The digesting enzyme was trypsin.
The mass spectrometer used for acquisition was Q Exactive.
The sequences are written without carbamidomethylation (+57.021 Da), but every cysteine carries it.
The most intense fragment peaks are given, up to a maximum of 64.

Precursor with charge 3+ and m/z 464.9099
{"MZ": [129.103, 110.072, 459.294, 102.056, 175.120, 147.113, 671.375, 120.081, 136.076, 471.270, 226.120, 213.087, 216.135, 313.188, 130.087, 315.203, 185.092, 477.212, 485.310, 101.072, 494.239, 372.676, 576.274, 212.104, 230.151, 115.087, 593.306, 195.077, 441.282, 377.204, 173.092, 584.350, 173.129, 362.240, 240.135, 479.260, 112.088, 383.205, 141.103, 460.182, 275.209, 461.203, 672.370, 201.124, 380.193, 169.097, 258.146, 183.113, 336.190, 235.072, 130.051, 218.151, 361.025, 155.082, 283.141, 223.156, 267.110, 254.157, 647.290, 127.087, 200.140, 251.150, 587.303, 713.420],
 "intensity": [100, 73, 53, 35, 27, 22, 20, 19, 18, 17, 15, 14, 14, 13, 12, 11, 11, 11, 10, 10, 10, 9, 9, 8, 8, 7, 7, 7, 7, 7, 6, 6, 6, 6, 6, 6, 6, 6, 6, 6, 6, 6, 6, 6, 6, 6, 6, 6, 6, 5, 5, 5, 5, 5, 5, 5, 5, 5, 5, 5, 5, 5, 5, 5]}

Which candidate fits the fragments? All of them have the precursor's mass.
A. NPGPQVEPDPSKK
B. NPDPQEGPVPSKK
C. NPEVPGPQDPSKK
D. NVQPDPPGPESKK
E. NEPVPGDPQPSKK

NPGPQVEPDPSKK, labeled A.

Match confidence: 99%
Assignments: 101.072 -> imm Q, 102.056 -> imm E, 129.103 -> y1-H2O, 130.087 -> y1-NH3, 147.113 -> y1, 195.077 -> b2-NH3, 212.104 -> b2, 230.151 -> y4(2+), 275.209 -> y2, 283.141 -> int(GPQ), 313.188 -> int(PSK), 336.190 -> y6(2+), 362.240 -> y3, 380.193 -> int(PGPQ), 441.282 -> y4-H2O, 459.294 -> y4, 477.212 -> b5-NH3, 479.260 -> int(PGPQV), 494.239 -> b5, 576.274 -> b6-NH3, 593.306 -> b6, 671.375 -> y6